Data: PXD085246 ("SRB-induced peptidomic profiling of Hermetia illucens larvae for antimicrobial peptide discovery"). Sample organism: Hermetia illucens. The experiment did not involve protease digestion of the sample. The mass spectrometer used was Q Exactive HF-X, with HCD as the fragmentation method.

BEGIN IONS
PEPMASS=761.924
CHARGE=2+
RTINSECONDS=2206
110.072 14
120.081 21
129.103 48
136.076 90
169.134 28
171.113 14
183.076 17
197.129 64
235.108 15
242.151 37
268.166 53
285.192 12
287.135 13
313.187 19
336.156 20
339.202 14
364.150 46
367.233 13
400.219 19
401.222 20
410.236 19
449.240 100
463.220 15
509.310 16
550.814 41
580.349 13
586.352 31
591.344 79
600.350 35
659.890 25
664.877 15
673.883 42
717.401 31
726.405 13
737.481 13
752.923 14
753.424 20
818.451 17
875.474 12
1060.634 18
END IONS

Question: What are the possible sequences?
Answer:
1) [Acetyl]-SAYVARKGPKVFSA | near certain

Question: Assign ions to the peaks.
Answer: 120.081 [imm F], 136.076 [imm Y], 171.113 [internal VA], 183.076 [b2-H2O], 235.108 [internal AY], 336.156 [a3], 364.150 [b3], 401.222 [b7-NH3++], 463.220 [b4], 550.814 [b10++], 580.349 [y11++], 591.344 [b11-H2O++], 600.350 [b11++], 664.877 [b12-H2O++], 673.883 [b12++], 717.401 [b13++], 752.923 [prec-H2O++], 753.424 [prec-H2O++ isotope], 818.451 [b7], 875.474 [b8], 1060.634 [y10]

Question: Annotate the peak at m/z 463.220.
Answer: The peak at m/z 463.220 is the ion b4, which here means the first 4 residues (SAYV), charge 1+.